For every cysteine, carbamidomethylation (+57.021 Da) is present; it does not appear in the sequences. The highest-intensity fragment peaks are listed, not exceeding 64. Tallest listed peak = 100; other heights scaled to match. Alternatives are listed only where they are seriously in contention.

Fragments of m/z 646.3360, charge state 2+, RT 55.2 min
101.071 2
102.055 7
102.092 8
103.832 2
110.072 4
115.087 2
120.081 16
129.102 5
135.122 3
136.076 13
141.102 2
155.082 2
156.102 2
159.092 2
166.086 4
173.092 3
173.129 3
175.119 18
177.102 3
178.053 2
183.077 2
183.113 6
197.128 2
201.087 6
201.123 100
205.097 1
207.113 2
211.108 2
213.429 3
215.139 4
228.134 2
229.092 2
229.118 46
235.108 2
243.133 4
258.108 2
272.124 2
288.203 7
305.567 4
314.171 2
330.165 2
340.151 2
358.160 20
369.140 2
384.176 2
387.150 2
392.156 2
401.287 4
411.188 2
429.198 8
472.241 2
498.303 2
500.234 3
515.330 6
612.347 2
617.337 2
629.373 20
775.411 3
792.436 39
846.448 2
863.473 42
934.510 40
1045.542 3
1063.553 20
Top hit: DLEAAYNNLLR, near certain, 99%
Elemental formula: C56H90N16O19 | Theoretical neutral mass: 1290.6568 Da | Precursor mass error: +0.5 ppm | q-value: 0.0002 | Measured neutral mass: 1290.657 Da | Order not shown by the fragments: D1-L2
Ions assigned: {"102.055": "E immonium", "136.076": "Y immonium", "173.092": "internal-EA-CO", "175.119": "y1", "183.077": "internal-EA-H2O", "201.087": "internal-EA", "201.123": "a2", "207.113": "internal-AY-CO", "211.108": "b2-H2O", "215.139": "internal-LE-CO", "228.134": "internal-NL", "229.092": "internal-NN", "229.118": "b2", "235.108": "internal-AY", "243.133": "internal-LE", "272.124": "internal-EAA", "288.203": "y2", "314.171": "internal-LEA", "330.165": "a3", "340.151": "b3-H2O", "358.160": "b3", "392.156": "internal-YNN", "401.287": "y3", "411.188": "b4-H2O", "429.198": "b4", "472.241": "a5", "498.303": "y4-NH3", "500.234": "b5", "515.330": "y4", "612.347": "y5-NH3", "629.373": "y5", "775.411": "y6-NH3", "792.436": "y6", "846.448": "y7-NH3", "863.473": "y7", "934.510": "y8", "1045.542": "y9-H2O", "1063.553": "y9"}

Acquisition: The biological material was derived from Mus musculus. Sample conditions: treatment: pulsed SILAC heavy lysine diet. The protease here was trypsin. How were the ions fragmented? By HCD.